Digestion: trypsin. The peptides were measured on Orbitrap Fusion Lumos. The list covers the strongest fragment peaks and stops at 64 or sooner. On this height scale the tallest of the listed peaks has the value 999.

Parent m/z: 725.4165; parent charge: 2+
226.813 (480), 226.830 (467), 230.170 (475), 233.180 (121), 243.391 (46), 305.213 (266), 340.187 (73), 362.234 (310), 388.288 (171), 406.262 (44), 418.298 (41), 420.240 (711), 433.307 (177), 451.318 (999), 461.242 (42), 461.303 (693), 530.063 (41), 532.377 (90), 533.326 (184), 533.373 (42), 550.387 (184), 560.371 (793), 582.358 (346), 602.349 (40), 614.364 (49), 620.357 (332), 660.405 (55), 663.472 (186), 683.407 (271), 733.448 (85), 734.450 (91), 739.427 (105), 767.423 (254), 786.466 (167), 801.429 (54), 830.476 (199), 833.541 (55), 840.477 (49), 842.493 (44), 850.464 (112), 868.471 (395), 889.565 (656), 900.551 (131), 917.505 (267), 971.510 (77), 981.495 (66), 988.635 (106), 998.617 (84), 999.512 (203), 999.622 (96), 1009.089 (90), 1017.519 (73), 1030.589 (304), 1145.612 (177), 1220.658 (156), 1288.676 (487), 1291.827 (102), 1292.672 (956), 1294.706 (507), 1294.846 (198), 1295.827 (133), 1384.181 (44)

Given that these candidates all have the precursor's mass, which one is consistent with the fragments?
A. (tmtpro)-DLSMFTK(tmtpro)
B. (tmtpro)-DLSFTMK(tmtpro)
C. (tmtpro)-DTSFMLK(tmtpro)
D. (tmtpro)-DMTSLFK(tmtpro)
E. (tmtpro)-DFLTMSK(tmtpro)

B; (tmtpro)-DLSFTMK(tmtpro). The matched b and y ions number 8 for A, 12 for B, 4 for C, 4 for D and 4 for E.

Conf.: firm
Ion assignments: y1+ = 451.318; y2+ = 582.358; y3+ = 683.407; y4+ = 830.476; y5+ = 917.505; y6+ = 1030.589; b1+ = 420.240; b2+ = 533.326; b3+ = 620.357; b4+ = 767.423; b5+ = 868.471; b6+ = 999.512; y1-H2O+ = 433.307; b3-H2O+ = 602.349; b5-H2O+ = 850.464; b6-H2O+ = 981.495; a4+ = 739.427; a5+ = 840.477; a6+ = 971.510; whole tag = 305.213